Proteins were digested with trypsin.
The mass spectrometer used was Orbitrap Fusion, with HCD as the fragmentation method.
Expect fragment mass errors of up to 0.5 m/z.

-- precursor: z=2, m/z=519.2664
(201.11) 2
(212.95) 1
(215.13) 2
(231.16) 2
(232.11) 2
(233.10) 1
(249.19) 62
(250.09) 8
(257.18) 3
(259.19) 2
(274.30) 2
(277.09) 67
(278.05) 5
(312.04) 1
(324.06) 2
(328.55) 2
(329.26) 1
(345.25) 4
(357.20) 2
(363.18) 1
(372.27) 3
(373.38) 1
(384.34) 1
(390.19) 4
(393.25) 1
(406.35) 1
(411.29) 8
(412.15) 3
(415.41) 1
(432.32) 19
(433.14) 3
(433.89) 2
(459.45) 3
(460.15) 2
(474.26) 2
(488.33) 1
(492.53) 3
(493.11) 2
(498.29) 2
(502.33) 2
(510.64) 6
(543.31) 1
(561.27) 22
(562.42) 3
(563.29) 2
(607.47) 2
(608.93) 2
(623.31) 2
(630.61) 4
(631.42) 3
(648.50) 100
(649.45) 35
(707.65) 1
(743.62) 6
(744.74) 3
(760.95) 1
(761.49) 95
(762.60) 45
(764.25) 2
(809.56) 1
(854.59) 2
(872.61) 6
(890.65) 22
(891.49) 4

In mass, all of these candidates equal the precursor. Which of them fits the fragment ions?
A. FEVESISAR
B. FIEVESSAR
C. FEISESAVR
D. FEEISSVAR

C
Series b and y, matched ions: 3 for A, 3 for B, 10 for C and 6 for D.

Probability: 99%
Interpreted peaks: 249.19 is a2 | 257.18 is y2-NH3 | 277.09 is b2 | 345.25 is y3 | 372.27 is b3-H2O | 390.19 is b3 | 432.32 is y4 | 433.14 is y4 M+1 | 561.27 is y5 | 562.42 is y5 M+1 | 648.50 is y6 | 649.45 is y6 M+1 | 761.49 is y7 | 762.60 is y7 M+1 | 872.61 is y8-H2O | 890.65 is y8 | 891.49 is y8 M+1